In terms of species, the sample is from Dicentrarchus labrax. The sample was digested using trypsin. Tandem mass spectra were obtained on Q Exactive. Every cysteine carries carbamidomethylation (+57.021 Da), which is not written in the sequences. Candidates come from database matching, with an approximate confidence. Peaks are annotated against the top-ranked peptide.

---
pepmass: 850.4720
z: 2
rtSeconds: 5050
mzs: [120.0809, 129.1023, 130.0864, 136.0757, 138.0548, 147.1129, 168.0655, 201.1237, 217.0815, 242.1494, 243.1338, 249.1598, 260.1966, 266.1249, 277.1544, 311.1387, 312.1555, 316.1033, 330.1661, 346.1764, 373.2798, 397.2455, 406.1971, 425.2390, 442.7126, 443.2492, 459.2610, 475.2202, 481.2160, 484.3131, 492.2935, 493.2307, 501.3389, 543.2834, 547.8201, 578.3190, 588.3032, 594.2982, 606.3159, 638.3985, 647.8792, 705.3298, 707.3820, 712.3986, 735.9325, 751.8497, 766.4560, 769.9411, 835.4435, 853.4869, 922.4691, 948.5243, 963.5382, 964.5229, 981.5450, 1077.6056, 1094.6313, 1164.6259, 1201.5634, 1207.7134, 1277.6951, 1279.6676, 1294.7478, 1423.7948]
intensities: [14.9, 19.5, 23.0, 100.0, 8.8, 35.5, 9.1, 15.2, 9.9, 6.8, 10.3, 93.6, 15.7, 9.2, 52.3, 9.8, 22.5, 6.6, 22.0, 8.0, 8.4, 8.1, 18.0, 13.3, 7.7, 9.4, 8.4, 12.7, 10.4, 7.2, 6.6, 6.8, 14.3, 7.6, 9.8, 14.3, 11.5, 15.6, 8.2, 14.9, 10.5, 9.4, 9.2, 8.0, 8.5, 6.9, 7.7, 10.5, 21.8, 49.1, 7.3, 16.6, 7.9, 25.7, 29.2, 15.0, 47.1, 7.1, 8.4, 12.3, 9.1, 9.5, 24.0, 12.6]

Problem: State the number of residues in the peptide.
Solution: Length: 14 residues.

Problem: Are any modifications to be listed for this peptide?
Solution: No modifications to list.

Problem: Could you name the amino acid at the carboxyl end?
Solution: Lysine [K].

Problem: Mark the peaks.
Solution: 129.1023 [y1-18], 130.0864 [y1-17], 136.0757 [imm(Y)], 147.1129 [y1], 201.1237 [internal-SL], 217.0815 [internal-ES], 242.1494 [internal-LQ], 243.1338 [internal-LE], 249.1598 [a2], 260.1966 [y2], 266.1249 [internal-QH], 277.1544 [b2], 312.1555 [internal-LES-18], 330.1661 [internal-LES], 373.2798 [y3], 406.1971 [b3], 443.2492 [internal-LESL], 475.2202 [b4-18], 481.2160 [internal-QSQH], 484.3131 [y4-17], 492.2935 [internal-HQLI], 493.2307 [b4], 501.3389 [y4], 547.8201 [y9^2+], 578.3190 [a5], 588.3032 [b5-18], 606.3159 [b5], 638.3985 [y5], 647.8792 [y11^2+], 712.3986 [y12^2+], 766.4560 [y6], 853.4869 [y7], 963.5382 [y8-18], 964.5229 [y8-17], 981.5450 [y8], 1077.6056 [y9-17], 1094.6313 [y9], 1207.7134 [y10], 1294.7478 [y11], 1423.7948 [y12]

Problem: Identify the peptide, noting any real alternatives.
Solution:
- YLESLLQSQHQLIK | very strong, 99%